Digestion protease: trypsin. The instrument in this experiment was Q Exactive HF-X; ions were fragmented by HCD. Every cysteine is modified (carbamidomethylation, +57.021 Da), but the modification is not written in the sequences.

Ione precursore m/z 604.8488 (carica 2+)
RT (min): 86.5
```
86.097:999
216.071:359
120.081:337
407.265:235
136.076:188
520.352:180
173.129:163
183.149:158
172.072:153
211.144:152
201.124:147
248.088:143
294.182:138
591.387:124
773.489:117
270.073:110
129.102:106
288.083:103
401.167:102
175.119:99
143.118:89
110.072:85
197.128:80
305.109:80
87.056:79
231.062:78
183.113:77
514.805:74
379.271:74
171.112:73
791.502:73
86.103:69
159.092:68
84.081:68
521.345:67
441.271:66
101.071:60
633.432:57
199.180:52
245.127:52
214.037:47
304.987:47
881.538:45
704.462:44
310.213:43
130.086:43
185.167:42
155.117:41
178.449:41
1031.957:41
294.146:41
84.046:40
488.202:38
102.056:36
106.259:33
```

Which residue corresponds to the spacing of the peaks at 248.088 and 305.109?
Gap: 57.021 | Match: glycine (G) | Residue mass: 57.021

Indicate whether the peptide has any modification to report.
No modifications to list.

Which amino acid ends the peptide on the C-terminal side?
D, that is, aspartate.

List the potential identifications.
{"LPPVILASLGND": "99%"}

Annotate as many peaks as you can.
{"immonium L/I": 86.097, "immonium N": 87.056, "int. LG-CO": 143.118, "int. LG": 171.112, "int. GN": 172.072, "int. SL-CO": 173.129, "int. SL-H2O": 183.113, "a2": 183.149, "int. PV": 197.128, "int. SL": 201.124, "b2": 211.144, "y2-NH3": 231.062, "y2": 248.088, "y3-NH3": 288.083, "int. PPV": 294.182, "y3": 305.109, "int. PVI": 310.213, "a4": 379.271, "y4-NH3": 401.167, "b4": 407.265, "y5-NH3": 488.202, "b5": 520.352, "int. PPVILA": 591.387, "b6": 633.432, "b8-H2O": 773.489, "b8": 791.502}

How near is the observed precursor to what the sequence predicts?
theoretical_mz=604.8479; error=+1.5 ppm.

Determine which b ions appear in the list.
b2, b4, b5, b6 and b8.

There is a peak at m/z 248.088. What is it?
The m/z 248.088 peak is y2, meaning the last 2 residues (ND), charge 1+.